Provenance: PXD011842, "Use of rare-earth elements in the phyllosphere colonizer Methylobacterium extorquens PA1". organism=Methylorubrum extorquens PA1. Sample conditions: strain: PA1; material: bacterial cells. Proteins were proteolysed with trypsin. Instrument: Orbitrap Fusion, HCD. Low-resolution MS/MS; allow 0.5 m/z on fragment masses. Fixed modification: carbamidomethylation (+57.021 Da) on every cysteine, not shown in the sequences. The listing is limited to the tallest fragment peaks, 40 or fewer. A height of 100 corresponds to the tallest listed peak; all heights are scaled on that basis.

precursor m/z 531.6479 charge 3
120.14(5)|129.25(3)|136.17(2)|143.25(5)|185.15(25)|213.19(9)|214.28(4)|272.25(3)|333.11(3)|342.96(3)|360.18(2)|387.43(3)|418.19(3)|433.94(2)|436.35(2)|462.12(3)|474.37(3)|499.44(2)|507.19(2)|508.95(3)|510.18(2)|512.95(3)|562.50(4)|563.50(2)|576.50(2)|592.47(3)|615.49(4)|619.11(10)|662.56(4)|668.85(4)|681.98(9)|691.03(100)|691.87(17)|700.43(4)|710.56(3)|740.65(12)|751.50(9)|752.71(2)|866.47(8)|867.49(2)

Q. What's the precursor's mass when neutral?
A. The m/z less the proton mass (1.00728), all multiplied by 3, is 1591.922 Da.

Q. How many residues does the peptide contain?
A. It contains 14 residues.

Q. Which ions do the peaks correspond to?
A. 272.25 is y2 +PR, 866.47 is y7, 433.94 is y7++, 562.50 is y9++ +TR, 619.11 is y10++ +L, 662.56 is y11++ +S, 691.03 is y12++ +G, 740.65 is y13++ +V, 213.19 is b2 +LV, 751.50 is y6-H2O, 681.98 is y12-H2O++, 185.15 is a2, 867.49 is y7 M+1

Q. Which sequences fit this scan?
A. LVGSLTRPPLTWPR (prob. 99%)

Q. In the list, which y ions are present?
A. y2, y7, y9, y10, y11, y12 and y13.

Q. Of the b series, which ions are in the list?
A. b2.

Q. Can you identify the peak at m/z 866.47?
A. m/z 866.47 represents y7, namely the last 7 residues (PPLTWPR), charge 1+.